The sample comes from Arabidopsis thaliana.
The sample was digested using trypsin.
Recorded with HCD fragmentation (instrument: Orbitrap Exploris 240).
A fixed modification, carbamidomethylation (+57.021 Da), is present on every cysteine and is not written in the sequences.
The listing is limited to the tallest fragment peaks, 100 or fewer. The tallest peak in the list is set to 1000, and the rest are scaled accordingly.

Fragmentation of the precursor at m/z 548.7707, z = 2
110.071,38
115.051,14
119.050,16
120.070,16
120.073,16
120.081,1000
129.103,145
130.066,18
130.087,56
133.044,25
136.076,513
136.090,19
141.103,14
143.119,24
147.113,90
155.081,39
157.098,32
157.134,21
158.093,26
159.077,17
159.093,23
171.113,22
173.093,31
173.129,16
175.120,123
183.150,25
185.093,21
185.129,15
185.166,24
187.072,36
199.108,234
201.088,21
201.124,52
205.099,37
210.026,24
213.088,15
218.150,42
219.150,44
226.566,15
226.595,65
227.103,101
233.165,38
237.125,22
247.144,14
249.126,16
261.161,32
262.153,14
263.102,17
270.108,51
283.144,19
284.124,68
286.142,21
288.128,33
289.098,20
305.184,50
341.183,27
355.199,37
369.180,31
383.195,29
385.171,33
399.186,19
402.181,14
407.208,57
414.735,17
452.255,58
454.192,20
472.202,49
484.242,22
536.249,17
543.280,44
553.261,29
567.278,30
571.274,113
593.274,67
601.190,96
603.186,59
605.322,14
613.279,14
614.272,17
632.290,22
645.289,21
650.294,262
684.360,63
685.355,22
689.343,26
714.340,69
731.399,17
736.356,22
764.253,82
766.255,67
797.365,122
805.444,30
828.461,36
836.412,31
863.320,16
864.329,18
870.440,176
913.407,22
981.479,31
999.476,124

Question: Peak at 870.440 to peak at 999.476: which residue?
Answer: Difference 129.036, in line with glutamate (E) (residue mass 129.043).

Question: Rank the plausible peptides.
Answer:
  PEGVFDFSAK (0.99)

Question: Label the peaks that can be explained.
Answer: 120.081 imm(F); 129.103 y1-H2O; 130.087 y1-NH3; 147.113 y1; 199.108 a2; 201.124 y2-NH3; 218.150 y2; 227.103 b2; 284.124 b3; 286.142 internal EGV; 305.184 y3; 355.199 a4; 383.195 b4; 407.208 y7(2+); 452.255 y4; 567.278 y5; 645.289 b6; 714.340 y6; 870.440 y8; 981.479 y9-H2O; 999.476 y9

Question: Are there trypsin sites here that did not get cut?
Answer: The peptide contains none.

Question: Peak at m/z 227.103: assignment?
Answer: m/z 227.103 is identified as b2, representing the first 2 residues (PE), charge 1+.

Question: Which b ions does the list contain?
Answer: b2, b3, b4 and b6.

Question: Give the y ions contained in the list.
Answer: y1, y2, y3, y4, y5, y6, y7, y8 and y9.